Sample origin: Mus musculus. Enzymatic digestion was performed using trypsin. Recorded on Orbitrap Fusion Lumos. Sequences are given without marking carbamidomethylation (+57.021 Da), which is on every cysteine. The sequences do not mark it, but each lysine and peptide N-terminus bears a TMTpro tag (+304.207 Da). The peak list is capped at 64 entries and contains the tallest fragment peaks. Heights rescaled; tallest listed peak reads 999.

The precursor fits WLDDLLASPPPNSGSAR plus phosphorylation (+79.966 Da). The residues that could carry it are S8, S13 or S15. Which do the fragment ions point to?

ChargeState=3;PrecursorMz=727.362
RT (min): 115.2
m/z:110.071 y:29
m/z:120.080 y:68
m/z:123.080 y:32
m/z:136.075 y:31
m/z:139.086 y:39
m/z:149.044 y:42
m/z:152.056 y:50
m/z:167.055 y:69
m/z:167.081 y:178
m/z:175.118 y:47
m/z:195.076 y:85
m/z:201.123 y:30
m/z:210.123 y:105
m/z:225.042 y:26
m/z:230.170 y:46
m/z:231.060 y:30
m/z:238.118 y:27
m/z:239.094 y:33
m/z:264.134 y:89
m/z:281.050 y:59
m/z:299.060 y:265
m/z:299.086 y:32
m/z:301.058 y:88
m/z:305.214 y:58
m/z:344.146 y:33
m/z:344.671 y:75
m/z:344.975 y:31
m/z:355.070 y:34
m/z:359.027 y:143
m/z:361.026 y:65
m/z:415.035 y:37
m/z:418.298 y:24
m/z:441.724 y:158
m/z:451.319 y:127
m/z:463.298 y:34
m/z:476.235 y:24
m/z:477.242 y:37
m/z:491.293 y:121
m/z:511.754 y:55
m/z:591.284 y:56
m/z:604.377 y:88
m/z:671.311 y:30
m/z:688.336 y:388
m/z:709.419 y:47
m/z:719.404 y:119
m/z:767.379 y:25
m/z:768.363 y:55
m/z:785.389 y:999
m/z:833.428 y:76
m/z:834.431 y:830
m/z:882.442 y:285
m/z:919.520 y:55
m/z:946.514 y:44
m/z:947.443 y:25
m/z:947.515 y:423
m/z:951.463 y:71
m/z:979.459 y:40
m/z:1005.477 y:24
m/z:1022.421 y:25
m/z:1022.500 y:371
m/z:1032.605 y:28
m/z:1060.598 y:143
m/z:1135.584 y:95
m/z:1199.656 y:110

The site is S8, and the peptide is written WLDDLLAS(ph)PPPNSGSAR. It is S8, and not S13, that fits y7 at 688.336, y8 at 785.389 and y9 at 882.442. Putting the modification on S8 matches y7 at 688.336, y8 at 785.389 and y9 at 882.442; putting it on S15 does not.

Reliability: very strong
Ion assignments: 175.118 y1; 231.060 int(DD); 305.214 whole tag; 344.146 int(LDD); 344.671 y7++; 441.724 y9++; 463.298 a1; 476.235 y10-H3PO4++; 477.242 y5; 491.293 b1; 511.754 y11-H3PO4++; 591.284 y6; 604.377 b2; 671.311 y7-NH3; 688.336 y7; 719.404 b3; 767.379 y8-H2O; 768.363 y8-NH3; 785.389 y8; 834.431 b4; 882.442 y9; 919.520 a5; 947.515 b5; 951.463 y10-H3PO4; 1022.500 y11-H3PO4; 1032.605 a6; 1060.598 b6; 1135.584 y12-H3PO4